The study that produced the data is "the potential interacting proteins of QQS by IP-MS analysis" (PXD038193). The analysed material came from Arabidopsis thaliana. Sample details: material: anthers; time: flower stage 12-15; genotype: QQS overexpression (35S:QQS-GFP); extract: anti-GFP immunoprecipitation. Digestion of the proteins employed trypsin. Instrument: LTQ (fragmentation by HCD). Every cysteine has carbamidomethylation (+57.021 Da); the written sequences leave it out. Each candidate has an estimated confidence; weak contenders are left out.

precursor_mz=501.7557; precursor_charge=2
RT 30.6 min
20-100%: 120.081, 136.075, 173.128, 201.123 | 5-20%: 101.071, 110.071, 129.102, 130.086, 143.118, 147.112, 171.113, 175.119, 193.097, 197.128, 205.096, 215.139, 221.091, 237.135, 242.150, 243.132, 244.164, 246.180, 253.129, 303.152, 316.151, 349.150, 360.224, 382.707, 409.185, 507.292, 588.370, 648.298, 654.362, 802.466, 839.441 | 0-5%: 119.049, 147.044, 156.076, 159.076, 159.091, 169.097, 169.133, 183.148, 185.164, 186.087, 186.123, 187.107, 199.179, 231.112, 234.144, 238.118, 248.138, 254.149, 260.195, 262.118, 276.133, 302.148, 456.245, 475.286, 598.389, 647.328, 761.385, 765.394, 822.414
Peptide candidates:
* YGQFFNVK - 0.99
Modified residues: none; Chemical formula: C49H67N11O12; Theoretical neutral mass: 1001.4971 Da; Precursor mass error: -0.2 ppm; Intensity explained: 47%; Residues whose order the peaks leave open: none
Peak identities:
- immonium Q, 101.071
- immonium F, 120.081
- y_1-18, 129.102
- y_1-17, 130.086
- immonium Y, 136.075
- y_1, 147.112
- a_2, 193.097
- b_2, 221.091
- y_2, 246.180
- y_4^2, 254.149
- b_3, 349.150
- y_3, 360.224
- internal-FFN, 409.185
- y_4, 507.292
- y_5, 654.362
- y_6-17, 765.394
- y_7-17, 822.414
- y_7, 839.441